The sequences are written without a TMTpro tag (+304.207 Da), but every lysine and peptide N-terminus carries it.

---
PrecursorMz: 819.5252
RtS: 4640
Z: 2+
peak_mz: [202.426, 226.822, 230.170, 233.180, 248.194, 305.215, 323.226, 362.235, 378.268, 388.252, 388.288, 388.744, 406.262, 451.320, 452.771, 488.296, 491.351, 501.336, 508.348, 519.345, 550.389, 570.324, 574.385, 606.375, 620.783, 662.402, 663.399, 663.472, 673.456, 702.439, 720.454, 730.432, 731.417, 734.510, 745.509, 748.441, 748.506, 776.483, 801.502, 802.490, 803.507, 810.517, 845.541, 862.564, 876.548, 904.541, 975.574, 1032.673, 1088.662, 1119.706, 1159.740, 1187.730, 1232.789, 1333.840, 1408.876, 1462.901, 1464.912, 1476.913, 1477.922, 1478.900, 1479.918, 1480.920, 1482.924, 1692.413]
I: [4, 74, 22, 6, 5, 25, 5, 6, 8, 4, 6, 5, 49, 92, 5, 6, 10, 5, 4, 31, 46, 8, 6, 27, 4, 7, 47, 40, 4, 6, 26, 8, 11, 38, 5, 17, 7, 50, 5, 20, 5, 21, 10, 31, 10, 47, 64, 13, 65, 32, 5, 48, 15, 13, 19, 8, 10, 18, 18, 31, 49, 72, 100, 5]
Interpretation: TISGIQALVK
Match confidence: 99%
PTMs: only the fixed ones; Chemical formula: C62[13C]14H134N14[15N]4O20; Share of listed intensity explained: 57%; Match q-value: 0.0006; Measured neutral mass: 1637.036 Da
Explained peaks:
305.215 → whole tag
378.268 → a(1)
406.262 → b(1)
451.320 → y(1)
491.351 → a(2)
501.336 → b(2)-H2O
519.345 → b(2)
550.389 → y(2)
606.375 → b(3)
663.399 → b(4)
663.472 → y(3)
734.510 → y(4)
776.483 → b(5)
810.517 → prec-H2O++
845.541 → y(5)-NH3
862.564 → y(5)
876.548 → a(6)
904.541 → b(6)
975.574 → b(7)
1032.673 → y(7)
1088.662 → b(8)
1119.706 → y(8)
1159.740 → a(9)
1187.730 → b(9)
1232.789 → y(9)

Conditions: Enzyme: trypsin. The mass spectrometer was Orbitrap Fusion Lumos.